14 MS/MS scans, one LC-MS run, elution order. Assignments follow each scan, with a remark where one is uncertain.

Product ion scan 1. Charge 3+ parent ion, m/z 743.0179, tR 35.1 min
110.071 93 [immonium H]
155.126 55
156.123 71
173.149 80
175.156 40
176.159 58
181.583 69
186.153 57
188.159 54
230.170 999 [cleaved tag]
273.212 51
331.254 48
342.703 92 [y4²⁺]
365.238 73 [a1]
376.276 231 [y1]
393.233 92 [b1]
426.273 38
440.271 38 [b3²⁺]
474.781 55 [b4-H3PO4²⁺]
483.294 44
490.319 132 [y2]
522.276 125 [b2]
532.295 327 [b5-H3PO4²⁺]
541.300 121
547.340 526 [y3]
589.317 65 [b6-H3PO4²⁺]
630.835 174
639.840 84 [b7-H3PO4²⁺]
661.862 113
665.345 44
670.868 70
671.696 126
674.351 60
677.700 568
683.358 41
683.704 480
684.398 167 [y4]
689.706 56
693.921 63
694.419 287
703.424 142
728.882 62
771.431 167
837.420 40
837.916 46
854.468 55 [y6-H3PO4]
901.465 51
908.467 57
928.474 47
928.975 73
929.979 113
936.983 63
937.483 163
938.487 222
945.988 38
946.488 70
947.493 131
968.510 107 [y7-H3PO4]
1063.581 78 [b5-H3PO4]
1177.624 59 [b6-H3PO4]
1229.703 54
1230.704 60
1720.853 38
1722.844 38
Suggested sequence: [+229.1629]-YEK[+229.1629]S[+79.9663]DNTS[+79.9663]HGNK[+229.1629] (50%) or [+229.1629]-YEK[+229.1629]S[+79.9663]DNT[+79.9663]SHGNK[+229.1629] (50%)
The fragments leave the site open.
Protein: RNA-binding protein, putative (PF3D7_1004400, Q8IJZ3)

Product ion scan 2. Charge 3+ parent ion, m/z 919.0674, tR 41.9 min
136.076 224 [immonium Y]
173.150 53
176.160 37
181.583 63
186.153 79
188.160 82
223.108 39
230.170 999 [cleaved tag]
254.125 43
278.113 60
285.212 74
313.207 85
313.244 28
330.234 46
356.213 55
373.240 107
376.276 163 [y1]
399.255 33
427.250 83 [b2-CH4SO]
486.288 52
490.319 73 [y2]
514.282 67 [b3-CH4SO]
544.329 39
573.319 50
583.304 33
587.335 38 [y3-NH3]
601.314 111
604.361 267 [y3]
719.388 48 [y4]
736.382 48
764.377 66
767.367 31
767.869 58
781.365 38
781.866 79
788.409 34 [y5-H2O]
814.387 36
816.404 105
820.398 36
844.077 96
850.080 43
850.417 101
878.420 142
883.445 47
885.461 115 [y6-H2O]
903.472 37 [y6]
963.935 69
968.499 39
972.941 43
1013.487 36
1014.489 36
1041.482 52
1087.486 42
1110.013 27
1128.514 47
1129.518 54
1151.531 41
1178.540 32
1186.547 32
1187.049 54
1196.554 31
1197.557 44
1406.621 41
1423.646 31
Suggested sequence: [+229.1629]-M[+15.9949]NSS[+79.9663]YNYSYNRM[+15.9949]PSDNNK[+229.1629] (30%) or [+229.1629]-M[+15.9949]NS[+79.9663]SYNYSYNRM[+15.9949]PSDNNK[+229.1629] (30%) or [+229.1629]-M[+15.9949]NSSY[+79.9663]NYSYNRM[+15.9949]PSDNNK[+229.1629] (10%) or [+229.1629]-M[+15.9949]NSSYNYS[+79.9663]YNRM[+15.9949]PSDNNK[+229.1629] (5%)
The fragments leave the site open.

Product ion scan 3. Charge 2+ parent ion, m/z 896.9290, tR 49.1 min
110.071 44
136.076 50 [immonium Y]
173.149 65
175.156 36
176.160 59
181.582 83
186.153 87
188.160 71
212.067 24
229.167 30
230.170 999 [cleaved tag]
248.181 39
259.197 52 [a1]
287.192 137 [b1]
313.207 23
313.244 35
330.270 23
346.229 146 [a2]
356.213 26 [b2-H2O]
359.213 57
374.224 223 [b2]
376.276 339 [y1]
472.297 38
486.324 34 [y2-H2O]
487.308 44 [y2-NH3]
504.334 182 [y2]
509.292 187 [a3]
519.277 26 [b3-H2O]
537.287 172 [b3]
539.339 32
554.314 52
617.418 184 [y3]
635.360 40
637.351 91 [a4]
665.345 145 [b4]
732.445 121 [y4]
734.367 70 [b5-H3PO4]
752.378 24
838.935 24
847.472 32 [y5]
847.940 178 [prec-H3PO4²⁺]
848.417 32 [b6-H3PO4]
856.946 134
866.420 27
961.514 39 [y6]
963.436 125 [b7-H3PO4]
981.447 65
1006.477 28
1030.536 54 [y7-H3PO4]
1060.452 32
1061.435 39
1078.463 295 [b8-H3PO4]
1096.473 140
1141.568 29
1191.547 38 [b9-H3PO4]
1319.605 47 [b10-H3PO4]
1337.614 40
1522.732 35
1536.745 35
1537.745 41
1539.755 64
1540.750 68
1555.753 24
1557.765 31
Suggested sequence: [+229.1629]-GSYQS[+79.9663]NDDIQK[+229.1629] (99%)
Mods: a TMT 6/10/11-plex tag on the N-terminus, phosphorylation on S5 and a TMT 6/10/11-plex tag on K11
Monoisotopic mass: 1791.8446 Da
Bond coverage: 10 of 10
Protein: Basal complex transmembrane protein 2 (PF3D7_0704100, C0H4K4)
Residues whose order the peaks leave open: none

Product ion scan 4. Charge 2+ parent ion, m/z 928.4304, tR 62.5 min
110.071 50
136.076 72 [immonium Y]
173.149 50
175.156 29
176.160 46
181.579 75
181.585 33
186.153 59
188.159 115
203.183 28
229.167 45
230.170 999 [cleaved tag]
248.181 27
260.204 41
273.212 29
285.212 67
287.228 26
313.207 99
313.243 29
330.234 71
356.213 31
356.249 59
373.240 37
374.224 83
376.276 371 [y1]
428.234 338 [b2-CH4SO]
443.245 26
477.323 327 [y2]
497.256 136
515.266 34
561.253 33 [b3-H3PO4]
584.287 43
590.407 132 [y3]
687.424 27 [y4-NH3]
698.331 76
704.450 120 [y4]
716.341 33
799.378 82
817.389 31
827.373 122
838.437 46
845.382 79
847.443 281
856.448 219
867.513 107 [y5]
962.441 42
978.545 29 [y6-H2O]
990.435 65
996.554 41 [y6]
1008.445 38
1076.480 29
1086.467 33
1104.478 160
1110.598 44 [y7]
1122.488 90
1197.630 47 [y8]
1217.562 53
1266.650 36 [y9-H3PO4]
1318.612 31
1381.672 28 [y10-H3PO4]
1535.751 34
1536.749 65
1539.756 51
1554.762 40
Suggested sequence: [+229.1629]-M[+15.9949]DS[+79.9663]SNEYNITK[+229.1629] (95%)
Mods: a TMT 6/10/11-plex tag on the N-terminus, oxidation on M1, phosphorylation on S3 and a TMT 6/10/11-plex tag on K11
Monoisotopic mass: 1854.8476 Da
Bond coverage: 8 of 10
Protein: Uncharacterized protein (PF3D7_1327300, A0A5K1K8E0)
Residues whose order the peaks leave open: M1-S3

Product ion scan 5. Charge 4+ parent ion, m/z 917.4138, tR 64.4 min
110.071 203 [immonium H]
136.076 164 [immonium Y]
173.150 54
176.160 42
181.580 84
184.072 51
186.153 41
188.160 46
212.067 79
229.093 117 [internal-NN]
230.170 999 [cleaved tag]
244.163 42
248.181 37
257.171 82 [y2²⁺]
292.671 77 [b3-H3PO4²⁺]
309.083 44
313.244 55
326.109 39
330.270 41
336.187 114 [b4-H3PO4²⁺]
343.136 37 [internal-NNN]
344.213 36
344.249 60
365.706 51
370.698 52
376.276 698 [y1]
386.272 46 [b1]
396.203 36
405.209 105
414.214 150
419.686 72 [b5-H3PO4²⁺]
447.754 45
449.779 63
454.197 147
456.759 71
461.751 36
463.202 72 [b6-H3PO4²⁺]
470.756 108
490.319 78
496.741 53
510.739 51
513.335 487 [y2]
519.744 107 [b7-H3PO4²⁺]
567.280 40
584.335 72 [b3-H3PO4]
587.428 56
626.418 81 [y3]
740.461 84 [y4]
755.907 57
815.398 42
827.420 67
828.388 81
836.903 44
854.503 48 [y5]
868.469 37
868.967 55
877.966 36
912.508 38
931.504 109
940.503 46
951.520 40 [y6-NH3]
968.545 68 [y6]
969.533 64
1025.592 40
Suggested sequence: [+229.1629]-RES[+79.9663]SS[+79.9663]SLLYNNNNNNNM[+15.9949]NNINNNIHK[+229.1629] (70%) or [+229.1629]-RES[+79.9663]SSS[+79.9663]LLYNNNNNNNM[+15.9949]NNINNNIHK[+229.1629] (5%) or [+229.1629]-RES[+79.9663]S[+79.9663]SSLLYNNNNNNNM[+15.9949]NNINNNIHK[+229.1629] (5%)
The fragments leave the site open.
Protein: Clathrin light chain (PF3D7_1435500, Q8ILA9)

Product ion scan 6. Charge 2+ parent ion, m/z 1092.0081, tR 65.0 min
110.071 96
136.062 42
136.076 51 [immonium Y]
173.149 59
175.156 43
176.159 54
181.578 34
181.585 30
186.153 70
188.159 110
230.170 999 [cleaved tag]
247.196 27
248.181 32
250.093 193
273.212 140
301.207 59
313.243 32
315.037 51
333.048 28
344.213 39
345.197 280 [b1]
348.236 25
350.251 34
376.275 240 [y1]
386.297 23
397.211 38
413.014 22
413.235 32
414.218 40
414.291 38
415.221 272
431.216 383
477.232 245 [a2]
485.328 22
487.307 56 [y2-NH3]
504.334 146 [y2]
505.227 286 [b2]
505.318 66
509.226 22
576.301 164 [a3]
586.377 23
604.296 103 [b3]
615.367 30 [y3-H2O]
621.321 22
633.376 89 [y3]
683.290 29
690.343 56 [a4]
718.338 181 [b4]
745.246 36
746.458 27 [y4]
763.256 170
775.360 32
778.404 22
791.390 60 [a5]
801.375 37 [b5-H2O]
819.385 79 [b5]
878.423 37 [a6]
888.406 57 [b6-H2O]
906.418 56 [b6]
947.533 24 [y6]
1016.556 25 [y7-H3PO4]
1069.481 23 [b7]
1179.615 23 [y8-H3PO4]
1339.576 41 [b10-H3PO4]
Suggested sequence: [+229.1629]-DC[+57.0215]VNTSYS[+79.9663]SNIEQK[+229.1629] (95%)
Mods: a TMT 6/10/11-plex tag on the N-terminus, carbamidomethylation on C2, phosphorylation on S8 and a TMT 6/10/11-plex tag on K14
Monoisotopic mass: 2182.0019 Da
Bond coverage: 12 of 13
Protein: RNA-binding protein 25, putative (PF3D7_0610200, C6KSU9)
Residues whose order the peaks leave open: S9-N10

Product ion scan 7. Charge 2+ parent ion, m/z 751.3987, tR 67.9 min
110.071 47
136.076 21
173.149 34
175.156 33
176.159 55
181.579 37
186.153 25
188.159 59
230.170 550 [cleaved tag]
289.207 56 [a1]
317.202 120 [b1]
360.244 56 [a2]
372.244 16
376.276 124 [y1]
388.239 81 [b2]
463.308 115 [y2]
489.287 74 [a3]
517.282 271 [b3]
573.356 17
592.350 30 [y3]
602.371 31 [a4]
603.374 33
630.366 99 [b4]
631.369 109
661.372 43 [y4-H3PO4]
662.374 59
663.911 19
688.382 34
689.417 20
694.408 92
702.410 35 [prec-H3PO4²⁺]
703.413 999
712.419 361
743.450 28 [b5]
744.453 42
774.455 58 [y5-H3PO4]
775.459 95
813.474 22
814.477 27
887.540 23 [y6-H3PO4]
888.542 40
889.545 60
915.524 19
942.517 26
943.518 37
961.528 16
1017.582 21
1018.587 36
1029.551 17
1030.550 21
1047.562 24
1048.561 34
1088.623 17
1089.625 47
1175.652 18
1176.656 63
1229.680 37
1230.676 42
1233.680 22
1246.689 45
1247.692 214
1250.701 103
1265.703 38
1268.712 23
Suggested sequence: [+229.1629]-SAEILS[+79.9663]ESK[+229.1629] (99%)
Mods: a TMT 6/10/11-plex tag on the N-terminus, phosphorylation on S6 and a TMT 6/10/11-plex tag on K9
Monoisotopic mass: 1500.7842 Da
Bond coverage: 8 of 8
Protein: Uncharacterized protein (PF3D7_0932000, C0H583)
Residues whose order the peaks leave open: none

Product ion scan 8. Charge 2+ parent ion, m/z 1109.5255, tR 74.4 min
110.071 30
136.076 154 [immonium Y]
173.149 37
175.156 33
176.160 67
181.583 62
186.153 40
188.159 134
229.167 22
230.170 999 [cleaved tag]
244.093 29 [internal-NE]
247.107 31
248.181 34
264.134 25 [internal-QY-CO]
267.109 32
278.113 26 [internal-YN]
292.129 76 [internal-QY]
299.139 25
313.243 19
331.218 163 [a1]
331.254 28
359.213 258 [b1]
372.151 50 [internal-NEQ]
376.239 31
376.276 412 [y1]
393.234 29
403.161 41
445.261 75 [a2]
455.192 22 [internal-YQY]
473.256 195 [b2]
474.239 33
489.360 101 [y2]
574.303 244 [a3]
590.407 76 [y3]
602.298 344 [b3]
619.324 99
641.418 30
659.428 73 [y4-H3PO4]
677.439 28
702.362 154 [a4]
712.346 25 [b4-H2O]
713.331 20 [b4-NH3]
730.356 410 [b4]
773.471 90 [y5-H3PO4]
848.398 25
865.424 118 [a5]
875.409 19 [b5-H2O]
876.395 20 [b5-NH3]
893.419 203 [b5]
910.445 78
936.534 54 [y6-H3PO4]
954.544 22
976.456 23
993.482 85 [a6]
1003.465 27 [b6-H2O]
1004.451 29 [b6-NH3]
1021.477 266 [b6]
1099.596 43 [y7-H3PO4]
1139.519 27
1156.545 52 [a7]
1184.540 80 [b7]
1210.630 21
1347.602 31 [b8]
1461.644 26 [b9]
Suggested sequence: [+229.1629]-ENEQYQYYNS[+79.9663]TIK[+229.1629] (98%)
Mods: a TMT 6/10/11-plex tag on the N-terminus, phosphorylation on S10 and a TMT 6/10/11-plex tag on K13
Monoisotopic mass: 2217.0397 Da
Bond coverage: 12 of 12
Protein: Kelch domain-containing protein, putative (PF3D7_1468100, Q8IKF6)
Residues whose order the peaks leave open: none

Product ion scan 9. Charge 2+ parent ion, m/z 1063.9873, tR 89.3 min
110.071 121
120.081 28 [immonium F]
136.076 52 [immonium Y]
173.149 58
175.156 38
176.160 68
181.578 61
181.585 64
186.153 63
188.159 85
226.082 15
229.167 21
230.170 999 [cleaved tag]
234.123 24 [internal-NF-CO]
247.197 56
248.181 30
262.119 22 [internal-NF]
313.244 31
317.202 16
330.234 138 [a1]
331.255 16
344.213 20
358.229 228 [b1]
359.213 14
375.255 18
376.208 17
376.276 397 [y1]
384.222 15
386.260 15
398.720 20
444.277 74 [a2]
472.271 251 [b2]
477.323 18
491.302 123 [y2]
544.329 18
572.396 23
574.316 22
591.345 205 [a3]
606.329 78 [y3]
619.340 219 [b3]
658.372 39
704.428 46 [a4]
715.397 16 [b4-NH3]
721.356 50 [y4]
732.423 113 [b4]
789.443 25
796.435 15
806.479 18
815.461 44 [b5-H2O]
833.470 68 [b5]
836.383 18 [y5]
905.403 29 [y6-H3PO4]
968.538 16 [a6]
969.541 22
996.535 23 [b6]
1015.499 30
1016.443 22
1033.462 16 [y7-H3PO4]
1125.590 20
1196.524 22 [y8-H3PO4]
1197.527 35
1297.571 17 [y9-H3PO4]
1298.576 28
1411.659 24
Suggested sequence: [+229.1629]-QNFLTYQS[+79.9663]DDDDK[+229.1629] (99%)
Mods: a TMT 6/10/11-plex tag on the N-terminus, phosphorylation on S8 and a TMT 6/10/11-plex tag on K13
Monoisotopic mass: 2125.9611 Da
Bond coverage: 11 of 12
Protein: Uncharacterized protein (PF3D7_0703200, Q8IC38)
Residues whose order the peaks leave open: Q7-S8

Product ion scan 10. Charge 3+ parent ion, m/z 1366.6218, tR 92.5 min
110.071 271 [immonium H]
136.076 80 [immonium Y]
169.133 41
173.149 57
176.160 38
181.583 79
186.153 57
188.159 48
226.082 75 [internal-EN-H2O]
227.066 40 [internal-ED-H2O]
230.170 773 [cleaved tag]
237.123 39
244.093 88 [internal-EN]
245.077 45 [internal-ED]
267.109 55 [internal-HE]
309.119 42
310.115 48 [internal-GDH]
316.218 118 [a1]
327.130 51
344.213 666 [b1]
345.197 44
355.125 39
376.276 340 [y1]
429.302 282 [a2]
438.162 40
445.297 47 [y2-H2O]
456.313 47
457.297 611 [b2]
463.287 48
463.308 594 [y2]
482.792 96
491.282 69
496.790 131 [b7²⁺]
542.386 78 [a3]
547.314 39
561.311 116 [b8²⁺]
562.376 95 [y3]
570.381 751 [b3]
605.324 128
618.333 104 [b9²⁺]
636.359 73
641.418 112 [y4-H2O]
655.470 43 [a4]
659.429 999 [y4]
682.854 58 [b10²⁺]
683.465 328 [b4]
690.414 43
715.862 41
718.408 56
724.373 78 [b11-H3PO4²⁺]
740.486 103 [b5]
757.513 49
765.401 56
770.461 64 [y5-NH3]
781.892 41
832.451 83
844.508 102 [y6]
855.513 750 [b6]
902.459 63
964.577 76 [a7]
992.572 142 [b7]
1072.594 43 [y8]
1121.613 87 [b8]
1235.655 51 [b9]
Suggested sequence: [+229.1629]-NILIGDHENET[+79.9663]NEETYEDENELDNNGQPVSK[+229.1629] (80%) or [+229.1629]-NILIGDHENETNEET[+79.9663]YEDENELDNNGQPVSK[+229.1629] (10%) or [+229.1629]-NILIGDHENETNEETY[+79.9663]EDENELDNNGQPVSK[+229.1629] (5%)
The fragments leave the site open.
Protein: Protein GCN20 (PF3D7_1121700, Q8IIE9)

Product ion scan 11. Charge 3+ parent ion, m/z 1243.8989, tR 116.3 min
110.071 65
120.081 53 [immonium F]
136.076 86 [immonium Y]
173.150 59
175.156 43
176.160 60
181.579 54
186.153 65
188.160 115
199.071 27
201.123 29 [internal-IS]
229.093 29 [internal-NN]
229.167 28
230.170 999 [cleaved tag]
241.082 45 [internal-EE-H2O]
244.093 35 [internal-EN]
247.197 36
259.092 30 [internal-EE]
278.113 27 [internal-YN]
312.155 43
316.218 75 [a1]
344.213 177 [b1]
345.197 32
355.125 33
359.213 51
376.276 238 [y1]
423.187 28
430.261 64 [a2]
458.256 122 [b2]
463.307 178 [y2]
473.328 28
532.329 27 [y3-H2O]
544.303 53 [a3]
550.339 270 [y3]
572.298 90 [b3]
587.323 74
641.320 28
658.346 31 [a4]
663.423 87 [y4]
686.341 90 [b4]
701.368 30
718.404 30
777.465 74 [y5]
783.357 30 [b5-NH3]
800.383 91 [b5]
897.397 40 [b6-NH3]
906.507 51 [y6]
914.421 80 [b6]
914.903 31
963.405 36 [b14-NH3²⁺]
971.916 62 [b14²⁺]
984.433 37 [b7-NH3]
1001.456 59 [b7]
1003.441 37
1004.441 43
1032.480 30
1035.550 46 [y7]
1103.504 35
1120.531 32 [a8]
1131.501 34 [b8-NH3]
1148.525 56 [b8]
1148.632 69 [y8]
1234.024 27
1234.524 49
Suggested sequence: [+229.1629]-NNNNNNSFYNMRDDTELT[+79.9663]DIEENISSK[+229.1629] (55%) or [+229.1629]-NNNNNNSFYNMRDDT[+79.9663]ELTDIEENISSK[+229.1629] (35%) or [+229.1629]-NNNNNNSFY[+79.9663]NMRDDTELTDIEENISSK[+229.1629] (5%)
The fragments leave the site open.
Protein: ABC transporter I family member 1, putative (PF3D7_0319700, O97278)

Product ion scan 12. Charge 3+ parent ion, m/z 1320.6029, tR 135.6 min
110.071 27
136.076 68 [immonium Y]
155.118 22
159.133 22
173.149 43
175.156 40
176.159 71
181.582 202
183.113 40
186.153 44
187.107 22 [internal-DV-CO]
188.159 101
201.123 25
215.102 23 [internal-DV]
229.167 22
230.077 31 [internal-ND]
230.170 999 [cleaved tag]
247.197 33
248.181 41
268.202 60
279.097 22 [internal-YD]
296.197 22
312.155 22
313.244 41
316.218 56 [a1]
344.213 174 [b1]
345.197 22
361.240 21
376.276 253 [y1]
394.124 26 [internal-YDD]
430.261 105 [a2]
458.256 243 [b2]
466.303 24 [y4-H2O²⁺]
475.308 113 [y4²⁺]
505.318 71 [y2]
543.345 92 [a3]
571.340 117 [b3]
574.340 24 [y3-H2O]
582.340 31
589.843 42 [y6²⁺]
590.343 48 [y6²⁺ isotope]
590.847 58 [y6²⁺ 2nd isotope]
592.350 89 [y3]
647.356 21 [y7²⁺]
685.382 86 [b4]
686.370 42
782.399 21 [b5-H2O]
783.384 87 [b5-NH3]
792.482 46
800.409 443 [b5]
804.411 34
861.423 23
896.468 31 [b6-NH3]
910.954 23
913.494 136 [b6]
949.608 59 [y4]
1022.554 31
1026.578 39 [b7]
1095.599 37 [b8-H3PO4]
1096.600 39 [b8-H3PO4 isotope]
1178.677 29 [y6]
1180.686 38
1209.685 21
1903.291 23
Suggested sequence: [+229.1629]-NNLNDLLS[+79.9663]LEYDDVDVDS[+79.9663]NEDNDK[+229.1629]SEK[+229.1629] (50%) or [+229.1629]-NNLNDLLS[+79.9663]LEY[+79.9663]DDVDVDSNEDNDK[+229.1629]SEK[+229.1629] (25%) or [+229.1629]-NNLNDLLSLEY[+79.9663]DDVDVDS[+79.9663]NEDNDK[+229.1629]SEK[+229.1629] (20%)
The fragments leave the site open.
Protein: Uncharacterized protein (PF3D7_1354900, Q8IDF2)

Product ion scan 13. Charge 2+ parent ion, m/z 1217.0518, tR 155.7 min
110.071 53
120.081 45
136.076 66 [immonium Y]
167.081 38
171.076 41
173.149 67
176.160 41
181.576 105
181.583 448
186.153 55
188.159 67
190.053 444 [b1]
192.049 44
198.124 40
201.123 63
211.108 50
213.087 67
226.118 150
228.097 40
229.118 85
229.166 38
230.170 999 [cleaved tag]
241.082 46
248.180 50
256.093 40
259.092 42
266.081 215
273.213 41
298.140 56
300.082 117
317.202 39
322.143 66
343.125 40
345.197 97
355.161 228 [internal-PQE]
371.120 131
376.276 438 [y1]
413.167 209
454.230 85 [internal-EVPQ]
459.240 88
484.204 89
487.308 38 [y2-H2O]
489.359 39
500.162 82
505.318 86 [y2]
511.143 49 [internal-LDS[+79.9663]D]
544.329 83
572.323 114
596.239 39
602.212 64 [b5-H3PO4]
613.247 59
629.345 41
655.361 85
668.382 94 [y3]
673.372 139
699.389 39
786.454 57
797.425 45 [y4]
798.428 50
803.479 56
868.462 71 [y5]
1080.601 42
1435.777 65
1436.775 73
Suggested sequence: [+42.0106]-M[+15.9949]LDS[+79.9663]DAEVPQEVLAEYEK[+229.1629] (90%)
Mods: acetylation on the N-terminus, oxidation on M1, phosphorylation on S4 and a TMT 6/10/11-plex tag on K18
Monoisotopic mass: 2432.0909 Da
Bond coverage: 6 of 17
Protein: Rho GTPase-activating protein, putative (PF3D7_1007200, Q8IJX0)
Residues whose order the peaks leave open: L2-L13

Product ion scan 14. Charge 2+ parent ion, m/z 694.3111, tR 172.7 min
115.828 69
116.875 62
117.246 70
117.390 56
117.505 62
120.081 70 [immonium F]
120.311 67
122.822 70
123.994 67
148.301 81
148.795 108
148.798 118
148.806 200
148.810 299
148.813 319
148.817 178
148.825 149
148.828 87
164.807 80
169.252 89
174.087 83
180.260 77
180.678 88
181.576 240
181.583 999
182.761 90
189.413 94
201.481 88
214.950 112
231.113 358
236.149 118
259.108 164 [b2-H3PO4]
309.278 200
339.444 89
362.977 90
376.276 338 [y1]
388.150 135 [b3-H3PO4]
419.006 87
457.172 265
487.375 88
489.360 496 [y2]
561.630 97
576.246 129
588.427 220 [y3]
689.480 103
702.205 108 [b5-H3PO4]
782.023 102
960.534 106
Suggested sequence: [+42.0106]-S[+79.9663]FES[+79.9663]FVLK[+229.1629] (99%)
Mods: acetylation on the N-terminus, phosphorylation on S1, phosphorylation on S4 and a TMT 6/10/11-plex tag on K8
Monoisotopic mass: 1386.6076 Da
Bond coverage: 3 of 7
Protein: Magnesium transporter (PF3D7_1304200.1, A0A143ZWJ6)
Residues whose order the peaks leave open: S1-F5

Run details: This one is from Plasmodium falciparum 3D7. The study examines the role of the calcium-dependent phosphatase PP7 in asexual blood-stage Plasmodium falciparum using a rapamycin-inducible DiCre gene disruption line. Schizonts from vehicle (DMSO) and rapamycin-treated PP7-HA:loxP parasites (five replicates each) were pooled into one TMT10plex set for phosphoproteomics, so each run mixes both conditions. Sample conditions: strain: 3D7 DiCre PP7-HA:loxP; material: schizonts (saponin-lysed parasite pellet); medium: RPMI 1640 with Albumax II in human erythrocytes; extract: SMOAC phosphopeptide enrichment, basic reversed-phase fractionation; tmt channels: vehicle (DMSO) vs rapamycin-induced PP7 disruption, 5 each; fraction: fraction 4. For digestion, trypsin was used. Data were collected with HCD fragmentation on Orbitrap Eclipse.